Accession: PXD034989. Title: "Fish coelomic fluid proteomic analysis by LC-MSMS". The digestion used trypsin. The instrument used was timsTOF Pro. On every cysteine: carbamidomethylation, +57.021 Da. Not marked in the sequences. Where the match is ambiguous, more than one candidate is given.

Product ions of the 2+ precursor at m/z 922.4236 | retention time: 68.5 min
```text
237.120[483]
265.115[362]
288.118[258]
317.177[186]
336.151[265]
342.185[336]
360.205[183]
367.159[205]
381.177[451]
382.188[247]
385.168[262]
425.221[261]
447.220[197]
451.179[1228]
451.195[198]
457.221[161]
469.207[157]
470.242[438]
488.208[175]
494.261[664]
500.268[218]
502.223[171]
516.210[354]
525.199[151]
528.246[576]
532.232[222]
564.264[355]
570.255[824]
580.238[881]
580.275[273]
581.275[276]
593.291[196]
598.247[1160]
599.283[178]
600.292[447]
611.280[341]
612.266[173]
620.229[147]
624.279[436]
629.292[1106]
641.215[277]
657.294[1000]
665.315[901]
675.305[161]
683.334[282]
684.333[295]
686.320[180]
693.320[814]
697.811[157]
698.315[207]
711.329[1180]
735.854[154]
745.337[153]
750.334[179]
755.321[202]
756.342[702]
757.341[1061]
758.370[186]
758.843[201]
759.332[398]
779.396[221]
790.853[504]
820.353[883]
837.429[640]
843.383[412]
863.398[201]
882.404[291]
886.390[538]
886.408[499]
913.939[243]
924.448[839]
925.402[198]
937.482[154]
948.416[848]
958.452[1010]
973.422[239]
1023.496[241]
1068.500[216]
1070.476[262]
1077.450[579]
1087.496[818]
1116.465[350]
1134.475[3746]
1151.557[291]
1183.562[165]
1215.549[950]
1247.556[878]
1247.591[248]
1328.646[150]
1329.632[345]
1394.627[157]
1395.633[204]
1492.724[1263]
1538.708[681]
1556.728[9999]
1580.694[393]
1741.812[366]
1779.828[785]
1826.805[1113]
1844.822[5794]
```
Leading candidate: TGEPMLQESITEFSM(+15.99)K, 99%
Modifications: oxidation on M15; Formula: C78H126N18O29S2; Mass error: -2.9 ppm; Share of listed intensity explained: 39%; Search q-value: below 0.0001; Neutral mass: 1842.833 Da; Stretches of unproven order: T1-G2, I10-T11, S14-K16
Peak assignments: 381.18 -> y3, 528.25 -> y4, 657.29 -> y5, 958.45 -> y8, 1087.50 -> y9, 1215.55 -> y10, 1328.65 -> y11, 1556.73 -> y13, 843.38 -> y14²⁺, 288.12 -> b3, 385.17 -> b4, 516.21 -> b5, 629.29 -> b6, 757.34 -> b7, 886.39 -> b8, 973.42 -> b9, 593.29 -> y5-CH4SO, 1023.50 -> y9-CH4SO, 1070.48 -> y9-NH3, 1151.56 -> y10-CH4SO, 599.28 -> y10-H2O²⁺, 1492.72 -> y13-CH4SO, 1538.71 -> y13-H2O, 863.40 -> y15-NH3²⁺, 367.16 -> b4-H2O, 611.28 -> b6-H2O, 1068.50 -> b10-H2O, 342.19 -> internal-PML, 470.24 -> internal-PMLQ